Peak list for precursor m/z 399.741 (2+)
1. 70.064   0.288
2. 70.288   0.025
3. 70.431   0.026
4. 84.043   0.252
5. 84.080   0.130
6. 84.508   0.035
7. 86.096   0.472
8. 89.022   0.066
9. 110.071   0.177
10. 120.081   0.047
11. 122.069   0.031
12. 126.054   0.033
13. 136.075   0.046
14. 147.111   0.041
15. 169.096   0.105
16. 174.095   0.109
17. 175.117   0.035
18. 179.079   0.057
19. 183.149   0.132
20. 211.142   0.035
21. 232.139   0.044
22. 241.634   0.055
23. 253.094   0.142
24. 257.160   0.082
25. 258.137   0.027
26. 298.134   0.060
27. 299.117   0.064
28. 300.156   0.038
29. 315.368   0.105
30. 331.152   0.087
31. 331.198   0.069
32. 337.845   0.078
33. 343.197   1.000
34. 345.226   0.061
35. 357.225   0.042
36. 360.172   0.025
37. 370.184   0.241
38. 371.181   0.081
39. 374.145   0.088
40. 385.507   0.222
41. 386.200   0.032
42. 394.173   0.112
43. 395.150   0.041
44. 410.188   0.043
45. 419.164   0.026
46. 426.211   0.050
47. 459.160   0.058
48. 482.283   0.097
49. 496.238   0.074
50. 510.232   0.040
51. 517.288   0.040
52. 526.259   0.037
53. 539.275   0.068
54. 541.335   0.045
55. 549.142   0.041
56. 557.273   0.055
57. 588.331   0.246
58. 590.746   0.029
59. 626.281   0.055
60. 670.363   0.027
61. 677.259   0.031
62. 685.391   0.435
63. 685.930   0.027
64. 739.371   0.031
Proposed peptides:
1. LPAEIQK: likely, 80%
Observed mass: 797.467 Da
Assignments: y1+ +K at 147.11, y4+ +EIQ at 517.29, y5+ +A at 588.33, y6+ +P at 685.39, y6++ at 343.20, b2+ +LP at 211.14, y2-H2O+ at 257.16, a2+ at 183.15, internal-PA at 169.10, internal-PAEIQ at 539.28, P immonium at 70.06, E-H2O immonium at 84.04, K-NH3 immonium at 84.08, L/I immonium at 86.10

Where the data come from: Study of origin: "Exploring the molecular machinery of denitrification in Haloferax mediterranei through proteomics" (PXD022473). The material is from Haloferax mediterranei ATCC 33500. Conditions of this sample: strain: R-4 (ATCC 33500); material: membrane fraction (detergent micelles); genotype: wild type; treatment: anaerobic with 50 mM nitrate (denitrifying); time: 6 days anaerobic incubation; medium: 20% salt water with 0.5% yeast extract; extract: Triton X-100 solubilised membrane proteins; method: reversed-phase peptide LC, positive ESI QTOF, Auto MS/MS. Proteolysis: trypsin. Spectra were acquired by CID fragmentation.